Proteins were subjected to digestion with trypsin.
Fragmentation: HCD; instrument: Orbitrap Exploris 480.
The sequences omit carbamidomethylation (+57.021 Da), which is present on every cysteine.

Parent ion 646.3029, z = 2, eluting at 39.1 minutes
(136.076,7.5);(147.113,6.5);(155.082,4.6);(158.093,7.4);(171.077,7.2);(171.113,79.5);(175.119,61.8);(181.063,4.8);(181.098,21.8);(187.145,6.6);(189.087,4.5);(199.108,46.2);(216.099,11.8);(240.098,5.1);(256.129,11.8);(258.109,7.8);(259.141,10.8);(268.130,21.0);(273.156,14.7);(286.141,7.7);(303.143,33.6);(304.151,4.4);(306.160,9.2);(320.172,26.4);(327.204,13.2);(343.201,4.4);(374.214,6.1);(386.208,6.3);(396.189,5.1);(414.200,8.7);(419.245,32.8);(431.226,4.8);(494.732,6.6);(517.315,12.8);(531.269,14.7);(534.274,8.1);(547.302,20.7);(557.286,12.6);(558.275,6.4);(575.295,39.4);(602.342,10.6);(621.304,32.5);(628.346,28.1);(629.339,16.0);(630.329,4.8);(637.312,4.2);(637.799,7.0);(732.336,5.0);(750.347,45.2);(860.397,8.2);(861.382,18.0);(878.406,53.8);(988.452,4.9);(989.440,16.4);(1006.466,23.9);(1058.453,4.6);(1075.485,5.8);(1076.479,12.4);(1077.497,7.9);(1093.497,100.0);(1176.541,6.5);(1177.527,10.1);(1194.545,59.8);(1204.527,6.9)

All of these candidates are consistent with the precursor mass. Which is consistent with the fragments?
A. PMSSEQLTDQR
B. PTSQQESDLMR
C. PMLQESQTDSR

Result: B, PTSQQESDLMR. Matches among the b and y ions: 3 for A, 13 for B and 2 for C.

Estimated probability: 99%
Marked peaks:
158.093 y1-NH3
171.077 internal-TS-H2O
171.113 a2
175.119 y1
181.098 b2-H2O
189.087 internal-TS
199.108 b2
216.099 internal-SQ
240.098 internal-QE-H2O
258.109 internal-QE
268.130 b3-H2O
286.141 b3
306.160 y2
396.189 b4-H2O
414.200 b4
419.245 y3
494.732 y8-H2O^2
534.274 y4
621.304 y5
732.336 y6-H2O
750.347 y6
860.397 y7-H2O
861.382 y7-NH3
878.406 y7
988.452 y8-H2O
989.440 y8-NH3
1006.466 y8
1075.485 y9-H2O
1076.479 y9-NH3
1093.497 y9
1176.541 y10-H2O
1177.527 y10-NH3
1194.545 y10